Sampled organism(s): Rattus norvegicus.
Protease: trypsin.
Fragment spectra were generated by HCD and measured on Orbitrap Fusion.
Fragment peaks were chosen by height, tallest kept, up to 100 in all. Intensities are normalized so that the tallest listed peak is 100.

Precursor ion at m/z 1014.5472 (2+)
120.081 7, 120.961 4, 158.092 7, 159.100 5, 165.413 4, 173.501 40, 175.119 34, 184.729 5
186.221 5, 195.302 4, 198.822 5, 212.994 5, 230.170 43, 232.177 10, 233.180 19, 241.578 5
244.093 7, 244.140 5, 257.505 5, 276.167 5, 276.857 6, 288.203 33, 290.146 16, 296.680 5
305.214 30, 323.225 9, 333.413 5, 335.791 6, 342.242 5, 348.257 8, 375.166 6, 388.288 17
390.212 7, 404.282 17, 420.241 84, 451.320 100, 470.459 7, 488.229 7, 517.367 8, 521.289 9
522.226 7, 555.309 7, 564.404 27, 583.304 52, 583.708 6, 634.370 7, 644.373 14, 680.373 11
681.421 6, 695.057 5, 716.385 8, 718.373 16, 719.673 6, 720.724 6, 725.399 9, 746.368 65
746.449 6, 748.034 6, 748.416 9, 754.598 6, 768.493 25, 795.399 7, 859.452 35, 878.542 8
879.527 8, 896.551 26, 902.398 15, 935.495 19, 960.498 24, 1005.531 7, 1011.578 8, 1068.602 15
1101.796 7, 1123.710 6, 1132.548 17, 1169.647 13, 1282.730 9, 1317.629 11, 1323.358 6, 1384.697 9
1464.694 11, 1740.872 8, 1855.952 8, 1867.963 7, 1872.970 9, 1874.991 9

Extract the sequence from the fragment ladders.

With m/z 1014.5472 and charge 2+, the precursor has a neutral mass of 2027.080 Da.

We read the y series from the C-terminus, starting from water plus a proton (19.018):
y1 451.320: +432.302 = K(+304.21)
y2 564.404: +113.084 = L/I
y4 768.493: +204.089 = tentatively F + G, order unknown
y5 896.551: +128.058 = Q
y6 1011.578: +115.027 = D
y7 1068.602: +57.024 = G
y8 1169.647: +101.045 = T
y9 1282.730: +113.083 = L/I
Remaining mass between the last y ion and MH+: 745.36 = unidentified residues

With a proton (1.007) as the starting point, the b ladder from the N-terminus reads:
b1 420.241: +419.234 = D with the terminal +304.21
b2 583.304: +163.063 = Y
b3 746.368: +163.064 = Y
b4 859.452: +113.084 = L/I
b5 960.498: +101.046 = T
b7 1132.548: +172.050 = tentatively D + G, order unknown
b9 1317.629: +185.081 = tentatively A + N, or G + Q, order unknown
b10 1464.694: +147.065 = F
(MH+ - H2O) less the final b ion: 545.38 = tentatively K(+304.21) + L/I, order unknown

Joining the ladders at b 1317.629 and y 768.493: 57.03 = G

The peptide that matches is [TMTpro]-DYYLTGDQGFLK[TMTpro], with a calculated mass of 2027.086 Da. The steps do not tell L from I, so the letters chosen there are not shown by the ladders.

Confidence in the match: 99%
What each peak is:
* 120.081 = imm F
* 244.093 = internal-DQ
* 305.214 = tag ion
* 420.241 = b1
* 451.320 = y1
* 555.309 = a2
* 564.404 = y2
* 583.304 = b2
* 718.373 = a3
* 746.368 = b3
* 768.493 = y4
* 859.452 = b4
* 879.527 = y5-NH3
* 896.551 = y5
* 960.498 = b5
* 1011.578 = y6
* 1068.602 = y7
* 1132.548 = b7
* 1169.647 = y8
* 1282.730 = y9
* 1317.629 = b9
* 1464.694 = b10